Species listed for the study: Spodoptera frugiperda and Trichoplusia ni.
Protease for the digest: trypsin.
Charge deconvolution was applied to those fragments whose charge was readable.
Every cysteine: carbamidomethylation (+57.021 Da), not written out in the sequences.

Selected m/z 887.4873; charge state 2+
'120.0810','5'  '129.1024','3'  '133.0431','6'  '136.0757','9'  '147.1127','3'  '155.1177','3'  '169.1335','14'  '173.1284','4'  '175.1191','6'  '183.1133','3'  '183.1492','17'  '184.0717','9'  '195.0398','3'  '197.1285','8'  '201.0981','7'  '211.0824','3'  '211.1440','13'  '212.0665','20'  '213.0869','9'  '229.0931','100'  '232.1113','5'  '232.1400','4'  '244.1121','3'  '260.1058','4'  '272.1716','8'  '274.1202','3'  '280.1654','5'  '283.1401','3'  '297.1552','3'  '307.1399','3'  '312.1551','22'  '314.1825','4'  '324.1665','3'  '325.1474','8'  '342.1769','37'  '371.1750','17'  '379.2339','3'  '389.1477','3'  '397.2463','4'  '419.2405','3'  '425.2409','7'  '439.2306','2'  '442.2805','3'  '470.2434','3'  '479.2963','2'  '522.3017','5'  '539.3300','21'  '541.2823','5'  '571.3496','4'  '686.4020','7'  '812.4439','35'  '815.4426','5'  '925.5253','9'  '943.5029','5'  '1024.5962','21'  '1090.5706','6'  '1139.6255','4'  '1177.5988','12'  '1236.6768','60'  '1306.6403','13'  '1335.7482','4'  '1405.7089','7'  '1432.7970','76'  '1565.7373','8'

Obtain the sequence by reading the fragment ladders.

Precursor m/z 887.4873, charge 2+, neutral mass 1772.960 Da.

In the y series, reading runs from the C-terminus and begins at water plus a proton (19.018):
y1 175.1191: +156.1013 = R
y2 272.1716: +97.0525 = P
y 812.4439: +540.2723 = an unread stretch
y 925.5253: +113.0814 = L/I
y 1024.5962: +99.0709 = V
y 1139.6255: +115.0293 = D
y 1236.6768: +97.0513 = P
y 1335.7482: +99.0714 = V
y 1432.7970: +97.0488 = P
The gap from the last y ion to the whole peptide (MH+) is 341.17, which corresponds to an unread stretch

b ladder, read from the N-terminal end, beginning with a proton (1.007):
b2 229.0931: +228.0858 = a gap, perhaps M + P, or N + N
b3 342.1769: +113.0838 = L/I
b4 439.2306: +97.0537 = P

Reading, N- to C-terminus: (228.0858 Da)LPVPDVL(540.2723 Da)PR (unresolved stretches are given as masses). Any L could be I.

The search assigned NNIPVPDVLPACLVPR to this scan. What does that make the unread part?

228.0858: NN, 228.086 by calculation
540.2723: PAC[Carbamidomethyl]LV, 540.273 by calculation
The peptide's calculated mass is 1772.961 Da.

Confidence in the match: 0.99
Matched peaks:
ion	m/z
immonium C(cam)	133.0431
int(PV-CO)	169.1335
y1	175.1191
int(IP-CO)	183.1492
int(PV)	197.1285
a2	201.0981
b2-H2O	211.0824
int(IP)	211.1440
b2-NH3	212.0665
int(PD)	213.0869
b2	229.0931
y2	272.1716
int(CL)	274.1202
int(VPD)	312.1551
a3	314.1825
b3-H2O	324.1665
b3-NH3	325.1474
b3	342.1769
int(PDVL)	425.2409
b4	439.2306
int(CLVP)	470.2434
int(PACLV)	541.2823
y7	812.4439
y8	925.5253
y9	1024.5962
y10	1139.6255
y11	1236.6768
y12	1335.7482
y13	1432.7970